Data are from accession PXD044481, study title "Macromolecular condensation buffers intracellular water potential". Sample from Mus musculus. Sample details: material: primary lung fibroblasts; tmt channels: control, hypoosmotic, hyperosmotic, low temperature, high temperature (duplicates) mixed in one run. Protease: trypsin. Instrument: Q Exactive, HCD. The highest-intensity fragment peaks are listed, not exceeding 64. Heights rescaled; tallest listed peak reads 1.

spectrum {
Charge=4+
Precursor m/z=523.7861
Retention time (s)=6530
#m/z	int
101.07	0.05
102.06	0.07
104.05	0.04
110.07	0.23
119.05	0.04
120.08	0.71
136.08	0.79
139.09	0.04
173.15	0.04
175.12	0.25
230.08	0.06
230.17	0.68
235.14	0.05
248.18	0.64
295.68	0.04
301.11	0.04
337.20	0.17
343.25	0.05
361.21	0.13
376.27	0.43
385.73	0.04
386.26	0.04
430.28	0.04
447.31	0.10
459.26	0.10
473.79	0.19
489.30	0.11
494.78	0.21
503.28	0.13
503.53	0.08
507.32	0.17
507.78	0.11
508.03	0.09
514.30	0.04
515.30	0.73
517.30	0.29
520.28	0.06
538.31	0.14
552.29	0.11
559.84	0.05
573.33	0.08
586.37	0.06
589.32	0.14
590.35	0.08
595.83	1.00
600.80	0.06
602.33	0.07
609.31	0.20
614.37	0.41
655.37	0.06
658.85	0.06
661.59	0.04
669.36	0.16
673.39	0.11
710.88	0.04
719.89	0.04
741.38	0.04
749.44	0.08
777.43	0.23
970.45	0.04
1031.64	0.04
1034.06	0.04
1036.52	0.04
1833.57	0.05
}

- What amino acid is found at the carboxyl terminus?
  Lysine, written K.

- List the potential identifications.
  1) [TMT6plex]-MLDK[TMT6plex]EDFTM[Oxidation]MK[TMT6plex] 0.90

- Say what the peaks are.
  102.06 immonium E
104.05 immonium M
120.08 immonium F
230.17 cleaved tag
361.21 b1
376.27 y1
473.79 b4++
489.30 y2-H2O
507.32 y2
507.78 p-CH4SO++++
508.03 p-CH4SO++++ isotope
538.31 b5++
586.37 internal-LDK[TMT6plex]
589.32 b3
590.35 y3-CH4SO
595.83 b6++
602.33 internal-DK[TMT6plex]E
669.36 b7++
710.88 b8-H2O++
719.89 b8++

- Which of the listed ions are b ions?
  b1, b3, b4, b5, b6, b7 and b8.